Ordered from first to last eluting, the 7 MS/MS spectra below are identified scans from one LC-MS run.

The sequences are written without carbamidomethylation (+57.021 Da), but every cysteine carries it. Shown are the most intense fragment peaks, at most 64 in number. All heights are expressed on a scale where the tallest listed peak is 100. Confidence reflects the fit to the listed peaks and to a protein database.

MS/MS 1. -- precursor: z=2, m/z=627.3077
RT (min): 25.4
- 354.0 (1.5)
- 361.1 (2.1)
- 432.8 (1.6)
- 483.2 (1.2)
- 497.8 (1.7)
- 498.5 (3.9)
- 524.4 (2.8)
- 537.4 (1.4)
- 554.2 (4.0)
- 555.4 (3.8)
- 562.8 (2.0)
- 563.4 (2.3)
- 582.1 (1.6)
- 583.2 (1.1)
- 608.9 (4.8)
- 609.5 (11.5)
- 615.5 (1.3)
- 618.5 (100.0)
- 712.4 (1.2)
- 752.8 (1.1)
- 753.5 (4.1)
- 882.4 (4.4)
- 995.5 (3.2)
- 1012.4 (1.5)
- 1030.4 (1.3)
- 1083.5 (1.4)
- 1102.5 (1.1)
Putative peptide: EELEQTYHAK[Label:13C(6)]
How sure: 99%
Precursor mass error: -1.8 ppm
Taxon: Mus musculus
Residues whose order the peaks leave open: Q5-T6, A9-K10
Identified fragments: y3 = 361.1; y4 = 524.4; y6 = 753.5; y7 = 882.4; y8 = 995.5; y8 2+ = 498.5; y9 2+ = 562.8; b8 = 1030.4; b4-H2O = 483.2; b8-H2O = 1012.4; precursor-H2O 2+ = 618.5

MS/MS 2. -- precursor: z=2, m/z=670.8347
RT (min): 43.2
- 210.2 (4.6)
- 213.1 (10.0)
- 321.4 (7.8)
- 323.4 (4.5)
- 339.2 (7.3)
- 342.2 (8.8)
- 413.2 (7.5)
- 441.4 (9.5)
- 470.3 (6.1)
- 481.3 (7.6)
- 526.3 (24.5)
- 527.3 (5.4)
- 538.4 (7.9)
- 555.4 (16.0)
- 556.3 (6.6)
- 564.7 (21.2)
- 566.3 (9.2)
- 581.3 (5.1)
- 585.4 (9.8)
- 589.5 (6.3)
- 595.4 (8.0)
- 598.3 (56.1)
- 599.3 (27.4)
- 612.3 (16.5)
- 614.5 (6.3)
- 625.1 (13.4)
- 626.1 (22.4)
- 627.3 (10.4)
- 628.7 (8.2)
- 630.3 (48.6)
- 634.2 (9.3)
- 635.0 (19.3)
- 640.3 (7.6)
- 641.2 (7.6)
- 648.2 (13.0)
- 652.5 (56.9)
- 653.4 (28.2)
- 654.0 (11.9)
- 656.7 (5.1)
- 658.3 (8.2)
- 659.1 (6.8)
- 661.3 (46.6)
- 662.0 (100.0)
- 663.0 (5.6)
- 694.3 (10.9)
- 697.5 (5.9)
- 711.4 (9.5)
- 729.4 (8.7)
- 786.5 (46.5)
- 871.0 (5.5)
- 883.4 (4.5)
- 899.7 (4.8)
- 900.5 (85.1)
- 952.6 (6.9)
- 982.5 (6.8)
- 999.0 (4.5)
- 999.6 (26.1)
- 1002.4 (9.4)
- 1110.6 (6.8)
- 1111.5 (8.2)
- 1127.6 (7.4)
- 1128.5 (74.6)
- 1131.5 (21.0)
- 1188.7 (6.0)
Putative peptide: IVEVNGVCMEGK[Label:13C(6)]
How sure: 99%
Precursor mass error: -1.7 ppm
Taxon: Mus musculus
Residues whose order the peaks leave open: none
Identified fragments: y2 = 210.2; y3 = 339.2; y4 = 470.3; y5 = 630.3; y6 = 729.4; y7 = 786.5; y8 = 900.5; y9 = 999.6; y10 = 1128.5; y10 2+ = 564.7; y11 2+ = 614.5; b2 = 213.1; b3 = 342.2; b4 = 441.4; b5 = 555.4; b7 = 711.4; b9 = 1002.4; b10 = 1131.5; b11 = 1188.7; y3-H2O = 321.4; y8-NH3 = 883.4; y9-NH3 = 982.5; y10-H2O = 1110.6; y10-NH3 = 1111.5; b5-NH3 = 538.4; b6-NH3 = 595.4; b7-NH3 = 694.3; a4 = 413.2; b6 or y5-H2O = 612.3; precursor-H2O 2+ = 662.0; b5 isotope = 556.3

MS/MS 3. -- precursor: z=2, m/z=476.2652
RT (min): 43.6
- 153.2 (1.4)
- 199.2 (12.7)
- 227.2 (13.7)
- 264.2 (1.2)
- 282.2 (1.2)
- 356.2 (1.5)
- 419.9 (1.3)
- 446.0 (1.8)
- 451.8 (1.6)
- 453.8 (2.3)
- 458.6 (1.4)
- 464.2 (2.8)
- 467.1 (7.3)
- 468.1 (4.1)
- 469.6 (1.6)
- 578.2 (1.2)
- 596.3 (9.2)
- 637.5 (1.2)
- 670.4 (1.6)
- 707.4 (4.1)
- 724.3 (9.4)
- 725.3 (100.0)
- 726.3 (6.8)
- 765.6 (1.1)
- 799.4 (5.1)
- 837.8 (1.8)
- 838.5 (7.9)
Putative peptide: LLEQWEK[Label:13C(6)]
How sure: 99%
Precursor mass error: -1.1 ppm
Residues whose order the peaks leave open: Q4-W5
Identified fragments: y1 = 153.2; y2 = 282.2; y4 = 596.3; y5 = 725.3; y6 = 838.5; b2 = 227.2; b5 = 670.4; b6 = 799.4; y5-H2O = 707.4; a2 = 199.2; y5 isotope = 726.3

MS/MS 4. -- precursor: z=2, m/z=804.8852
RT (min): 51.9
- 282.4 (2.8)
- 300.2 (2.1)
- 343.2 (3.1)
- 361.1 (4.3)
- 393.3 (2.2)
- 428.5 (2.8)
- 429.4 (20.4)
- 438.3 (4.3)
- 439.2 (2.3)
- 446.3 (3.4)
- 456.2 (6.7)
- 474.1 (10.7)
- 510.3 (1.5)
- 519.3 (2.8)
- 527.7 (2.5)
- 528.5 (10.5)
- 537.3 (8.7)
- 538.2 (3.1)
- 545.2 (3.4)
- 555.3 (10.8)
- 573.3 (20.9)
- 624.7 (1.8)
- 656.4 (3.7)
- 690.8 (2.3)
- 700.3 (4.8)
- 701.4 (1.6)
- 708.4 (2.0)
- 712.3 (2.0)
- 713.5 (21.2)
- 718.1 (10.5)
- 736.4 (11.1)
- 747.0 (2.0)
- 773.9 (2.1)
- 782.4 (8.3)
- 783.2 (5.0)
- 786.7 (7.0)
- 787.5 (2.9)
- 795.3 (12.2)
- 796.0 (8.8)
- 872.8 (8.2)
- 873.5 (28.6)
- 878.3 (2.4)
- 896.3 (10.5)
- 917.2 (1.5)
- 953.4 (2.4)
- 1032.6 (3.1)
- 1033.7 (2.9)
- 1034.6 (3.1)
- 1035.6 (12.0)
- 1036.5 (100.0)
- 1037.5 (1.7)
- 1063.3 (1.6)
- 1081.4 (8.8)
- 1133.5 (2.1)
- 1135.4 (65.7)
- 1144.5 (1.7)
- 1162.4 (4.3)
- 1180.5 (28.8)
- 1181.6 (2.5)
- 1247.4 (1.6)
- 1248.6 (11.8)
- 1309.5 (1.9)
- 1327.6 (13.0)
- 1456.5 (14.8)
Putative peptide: SSGEIVYCGQVFEK[Label:13C(6)]
How sure: 99%
Precursor mass error: -2.4 ppm
Taxon: Mus musculus
Residues whose order the peaks leave open: G3-E4
Identified fragments: y2 = 282.4; y3 = 429.4; y4 = 528.5; y5 = 656.4; y6 = 713.5; y7 = 873.5; y8 = 1036.5; y9 = 1135.4; y10 = 1248.6; y12 2+ = 718.1; b4 = 361.1; b5 = 474.1; b6 = 573.3; b7 = 736.4; b8 = 896.3; b9 = 953.4; b10 = 1081.4; b11 = 1180.5; b12 = 1327.6; b13 = 1456.5; y4-H2O = 510.3; b4-H2O = 343.2; b5-H2O = 456.2; b6-H2O = 555.3; b8-H2O = 878.3; b11-H2O = 1162.4; b12-H2O = 1309.5; a5 = 446.3; a6 = 545.2; precursor-H2O 2+ = 796.0; y8 isotope = 1037.5; b11 isotope = 1181.6

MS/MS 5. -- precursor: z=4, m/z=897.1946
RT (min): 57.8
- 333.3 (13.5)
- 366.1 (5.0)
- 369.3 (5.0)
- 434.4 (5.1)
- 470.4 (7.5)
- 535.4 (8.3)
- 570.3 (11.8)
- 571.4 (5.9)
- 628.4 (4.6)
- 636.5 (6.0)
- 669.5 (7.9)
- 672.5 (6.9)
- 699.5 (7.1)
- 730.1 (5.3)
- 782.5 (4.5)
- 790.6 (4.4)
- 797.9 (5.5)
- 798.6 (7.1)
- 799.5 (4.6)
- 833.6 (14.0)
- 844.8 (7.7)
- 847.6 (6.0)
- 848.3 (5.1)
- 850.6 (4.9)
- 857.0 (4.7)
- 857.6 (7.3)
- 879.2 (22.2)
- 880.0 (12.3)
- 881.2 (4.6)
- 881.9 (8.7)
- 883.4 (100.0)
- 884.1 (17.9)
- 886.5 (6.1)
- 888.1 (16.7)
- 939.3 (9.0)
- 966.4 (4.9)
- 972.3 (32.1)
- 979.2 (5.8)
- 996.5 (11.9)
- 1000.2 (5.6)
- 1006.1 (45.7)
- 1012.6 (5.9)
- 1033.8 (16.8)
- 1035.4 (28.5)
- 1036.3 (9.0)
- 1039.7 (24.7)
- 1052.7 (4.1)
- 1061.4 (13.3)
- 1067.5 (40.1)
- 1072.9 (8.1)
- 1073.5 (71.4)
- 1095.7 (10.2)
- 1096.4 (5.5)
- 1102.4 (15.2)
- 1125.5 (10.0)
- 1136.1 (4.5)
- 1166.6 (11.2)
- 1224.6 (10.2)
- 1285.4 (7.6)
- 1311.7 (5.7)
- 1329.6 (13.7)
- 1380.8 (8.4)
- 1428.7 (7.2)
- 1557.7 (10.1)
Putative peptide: TER[Label:13C(6)]PVNSAALSPNYDHVVLGGGQEAMDVTTTSTR[Label:13C(6)]
How sure: 99%
Precursor mass error: -2.1 ppm
Taxon: Mus musculus
Residues whose order the peaks leave open: T1-V18, G20-E24, T33-R34
Identified fragments: y3 = 369.3; y4 = 470.4; y8 = 886.5; b18 2+ = 979.2; b19 2+ = 1035.4; b24 3+ = 833.6; b25 2+ = 1285.4; b27 3+ = 939.3; b28 3+ = 972.3; b29 3+ = 1006.1; b30 3+ = 1039.7; b31 3+ = 1073.5; b32 3+ = 1102.4

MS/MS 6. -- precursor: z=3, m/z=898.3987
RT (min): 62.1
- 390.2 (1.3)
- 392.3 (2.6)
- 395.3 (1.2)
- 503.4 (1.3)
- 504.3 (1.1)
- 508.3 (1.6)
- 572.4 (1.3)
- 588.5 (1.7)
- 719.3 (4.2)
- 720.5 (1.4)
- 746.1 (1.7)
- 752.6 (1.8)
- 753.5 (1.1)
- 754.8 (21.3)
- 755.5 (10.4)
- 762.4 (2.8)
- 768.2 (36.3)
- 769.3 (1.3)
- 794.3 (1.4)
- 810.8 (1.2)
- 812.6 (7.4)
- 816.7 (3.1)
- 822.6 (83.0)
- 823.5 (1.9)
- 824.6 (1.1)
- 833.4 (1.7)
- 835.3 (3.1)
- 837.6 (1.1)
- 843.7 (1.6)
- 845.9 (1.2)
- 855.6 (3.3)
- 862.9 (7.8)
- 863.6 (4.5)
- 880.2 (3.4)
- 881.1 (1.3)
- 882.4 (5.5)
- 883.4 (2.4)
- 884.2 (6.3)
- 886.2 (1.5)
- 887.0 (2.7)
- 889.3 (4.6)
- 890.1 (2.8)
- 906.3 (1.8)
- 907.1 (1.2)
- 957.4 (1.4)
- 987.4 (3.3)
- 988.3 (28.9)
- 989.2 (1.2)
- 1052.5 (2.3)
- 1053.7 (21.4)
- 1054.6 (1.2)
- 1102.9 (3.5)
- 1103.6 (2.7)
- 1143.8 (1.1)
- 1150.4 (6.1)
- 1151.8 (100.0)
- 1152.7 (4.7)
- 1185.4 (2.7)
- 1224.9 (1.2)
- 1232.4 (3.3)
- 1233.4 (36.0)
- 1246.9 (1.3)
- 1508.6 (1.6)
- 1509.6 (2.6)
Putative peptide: VEYPVMYSTDPENGHMFNCIQR[Label:13C(6)]
How sure: 90%
Precursor mass error: -2.7 ppm
Taxon: Mus musculus
Residues whose order the peaks leave open: V1-E2, P11-R22
Identified fragments: y12 2+ = 754.8; y13 2+ = 812.6; y14 2+ = 862.9; y16 2+ = 988.3; y17 2+ = 1053.7; y18 2+ = 1102.9; y19 2+ = 1151.8; y19 3+ = 768.2; y20 2+ = 1233.4; y20 3+ = 822.6; b3 = 392.3; b6 = 719.3; b7 = 882.4; b10 = 1185.4; b9-H2O = 1052.5; b6 isotope = 720.5; b7 isotope = 883.4

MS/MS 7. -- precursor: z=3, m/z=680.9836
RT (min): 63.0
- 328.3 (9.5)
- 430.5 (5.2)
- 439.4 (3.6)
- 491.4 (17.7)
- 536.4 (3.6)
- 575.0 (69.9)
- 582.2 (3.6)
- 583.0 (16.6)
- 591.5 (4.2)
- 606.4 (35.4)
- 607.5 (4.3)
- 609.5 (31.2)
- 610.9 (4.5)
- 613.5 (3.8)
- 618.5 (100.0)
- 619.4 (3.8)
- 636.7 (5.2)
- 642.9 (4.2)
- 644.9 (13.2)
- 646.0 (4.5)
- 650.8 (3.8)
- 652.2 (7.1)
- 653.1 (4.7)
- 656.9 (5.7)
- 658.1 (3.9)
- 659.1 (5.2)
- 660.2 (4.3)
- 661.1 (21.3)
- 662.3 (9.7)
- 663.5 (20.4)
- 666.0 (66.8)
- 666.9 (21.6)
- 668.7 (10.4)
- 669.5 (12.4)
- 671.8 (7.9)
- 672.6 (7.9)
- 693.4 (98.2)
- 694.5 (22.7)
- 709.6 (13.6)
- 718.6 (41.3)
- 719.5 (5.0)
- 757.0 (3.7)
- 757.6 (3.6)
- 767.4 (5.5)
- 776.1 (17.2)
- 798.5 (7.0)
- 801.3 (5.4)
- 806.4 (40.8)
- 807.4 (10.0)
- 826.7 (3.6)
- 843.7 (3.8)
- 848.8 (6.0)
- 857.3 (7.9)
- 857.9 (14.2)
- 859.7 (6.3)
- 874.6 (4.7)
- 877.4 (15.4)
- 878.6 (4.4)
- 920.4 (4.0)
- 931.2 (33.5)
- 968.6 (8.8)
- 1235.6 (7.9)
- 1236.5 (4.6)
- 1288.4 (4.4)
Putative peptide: AFTHTAQYDEAISDYFR[Label:13C(6)]
How sure: 99%
Precursor mass error: -1.5 ppm
Taxon: Mus musculus
Residues whose order the peaks leave open: A1-T3, H4-Q7, D9-E10
Identified fragments: y2 = 328.3; y3 = 491.4; y4 = 606.4; y5 = 693.4; y6 = 806.4; y7 = 877.4; y10 2+ = 642.9; y14 3+ = 575.0; b8 = 920.4; b10 2+ = 583.0; b11 = 1235.6; b11 2+ = 618.5; b13 2+ = 718.6; b14 2+ = 776.1; b16 2+ = 931.2; b11-H2O 2+ = 609.5; b12-H2O 2+ = 666.0; b13-H2O 2+ = 709.6; y4 isotope = 607.5; y5 isotope = 694.5; y6 isotope = 807.4; y7 isotope = 878.6; b11 isotope = 1236.5

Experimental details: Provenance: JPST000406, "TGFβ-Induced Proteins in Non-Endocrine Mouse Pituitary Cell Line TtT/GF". The sample analysed here came from Mus musculus. Sample conditions: strain: TtT/GF; material: cultured cells; silac mix: vehicle (light) and SB431542 TGFβ receptor I inhibitor (heavy); fraction: fraction 4. The proteins were cleaved with trypsin. What were the spectra measured on? LTQ Orbitrap. The fragment scans are low resolution (about ±0.5 m/z).